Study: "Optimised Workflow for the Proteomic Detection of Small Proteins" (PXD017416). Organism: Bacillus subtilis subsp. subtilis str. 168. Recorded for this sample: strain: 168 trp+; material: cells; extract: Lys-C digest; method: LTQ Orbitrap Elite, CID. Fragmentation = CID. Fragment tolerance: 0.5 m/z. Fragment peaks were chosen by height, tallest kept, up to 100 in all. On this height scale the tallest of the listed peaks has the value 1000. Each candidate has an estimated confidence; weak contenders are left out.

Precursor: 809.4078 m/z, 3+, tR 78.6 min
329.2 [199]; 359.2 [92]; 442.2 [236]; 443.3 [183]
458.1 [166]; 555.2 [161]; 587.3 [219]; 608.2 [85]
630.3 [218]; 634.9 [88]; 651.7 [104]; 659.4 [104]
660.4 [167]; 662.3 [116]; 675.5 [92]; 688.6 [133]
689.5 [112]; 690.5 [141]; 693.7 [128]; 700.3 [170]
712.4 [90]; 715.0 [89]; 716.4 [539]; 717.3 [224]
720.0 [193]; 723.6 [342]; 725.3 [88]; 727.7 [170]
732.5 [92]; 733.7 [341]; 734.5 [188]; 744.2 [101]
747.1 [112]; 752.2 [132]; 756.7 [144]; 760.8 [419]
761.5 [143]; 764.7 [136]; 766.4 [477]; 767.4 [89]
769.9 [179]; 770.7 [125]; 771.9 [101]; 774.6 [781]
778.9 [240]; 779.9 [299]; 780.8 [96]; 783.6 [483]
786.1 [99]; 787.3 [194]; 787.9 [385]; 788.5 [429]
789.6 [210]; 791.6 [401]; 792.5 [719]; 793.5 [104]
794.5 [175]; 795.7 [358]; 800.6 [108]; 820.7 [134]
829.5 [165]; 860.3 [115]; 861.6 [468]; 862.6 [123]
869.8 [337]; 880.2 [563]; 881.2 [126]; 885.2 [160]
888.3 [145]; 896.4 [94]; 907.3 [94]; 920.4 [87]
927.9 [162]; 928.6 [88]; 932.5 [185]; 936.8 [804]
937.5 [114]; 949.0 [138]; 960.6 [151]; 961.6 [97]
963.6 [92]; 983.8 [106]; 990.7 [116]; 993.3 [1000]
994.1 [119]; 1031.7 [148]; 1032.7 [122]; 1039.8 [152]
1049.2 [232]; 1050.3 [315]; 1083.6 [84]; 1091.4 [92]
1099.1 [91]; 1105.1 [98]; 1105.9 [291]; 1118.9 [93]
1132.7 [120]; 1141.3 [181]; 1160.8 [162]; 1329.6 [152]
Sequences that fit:
#1 [Carbamyl]-ADVILLTHGHNDHVGDTEQIAK (favoured)
Neutral mass: 2425.202 Da
Explained peaks: 329.2 = b3, 442.2 = b4, 555.2 = b5, 732.5 = y13^2+, 733.7 = b13^2+, 760.8 = y14^2+ or b21^3+, 774.6 = b14-18^2+, 783.6 = b14^2+, 829.5 = y15^2+, 861.6 = y8, 862.6 = y8 M+1, 869.8 = b16^2+, 880.2 = y16^2+, 936.8 = y17^2+, 960.6 = y9, 961.6 = y9 M+1, 963.6 = b9, 993.3 = y18^2+, 1099.1 = y20^2+, 1105.1 = b20^2+, 1329.6 = b12